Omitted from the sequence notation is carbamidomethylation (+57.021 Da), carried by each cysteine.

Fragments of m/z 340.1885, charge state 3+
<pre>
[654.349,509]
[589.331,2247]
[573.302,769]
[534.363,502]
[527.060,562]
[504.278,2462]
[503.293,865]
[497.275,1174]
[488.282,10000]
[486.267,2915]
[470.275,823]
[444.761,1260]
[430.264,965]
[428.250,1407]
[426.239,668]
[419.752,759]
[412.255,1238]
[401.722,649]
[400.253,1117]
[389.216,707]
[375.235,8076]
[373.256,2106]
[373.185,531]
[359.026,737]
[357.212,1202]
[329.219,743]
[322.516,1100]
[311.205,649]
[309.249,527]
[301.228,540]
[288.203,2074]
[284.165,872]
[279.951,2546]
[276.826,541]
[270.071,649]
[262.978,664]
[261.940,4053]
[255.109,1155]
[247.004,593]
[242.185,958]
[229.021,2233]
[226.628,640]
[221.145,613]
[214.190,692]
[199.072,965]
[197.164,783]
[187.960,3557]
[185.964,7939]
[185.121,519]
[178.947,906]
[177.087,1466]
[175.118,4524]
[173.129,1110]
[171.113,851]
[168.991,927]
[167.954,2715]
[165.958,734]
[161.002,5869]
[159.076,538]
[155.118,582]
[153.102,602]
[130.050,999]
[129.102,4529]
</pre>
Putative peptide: KLDASESLR
Match probability: 99%
Alternatives: none close
Formula: C42H75N13O16
Calculated monoisotopic mass: 1017.5455 Da
Error: -1.8 ppm
Intensity explained: 26%
Protein match: Clathrin heavy chain 1 (CLTC, Q00610)
Order not shown by the fragments: K1-L2
Peak assignments: y1 (175.12), a2 (214.19), b2 (242.19), y2 (288.20), a3 (329.22), b3 (357.21), y3 (375.24), a4 (400.25), b4 (428.25), y4-H2O (486.27), b5-H2O (497.28), y4 (504.28), y5-H2O (573.30)

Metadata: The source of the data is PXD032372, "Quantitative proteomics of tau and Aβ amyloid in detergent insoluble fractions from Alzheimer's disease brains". Sampled organism(s): Homo sapiens. The sample: material: frontal cortex; clinical group: Alzheimer's disease. The proteins had been digested by Lys-N. Which instrument and fragmentation? Orbitrap Eclipse and HCD.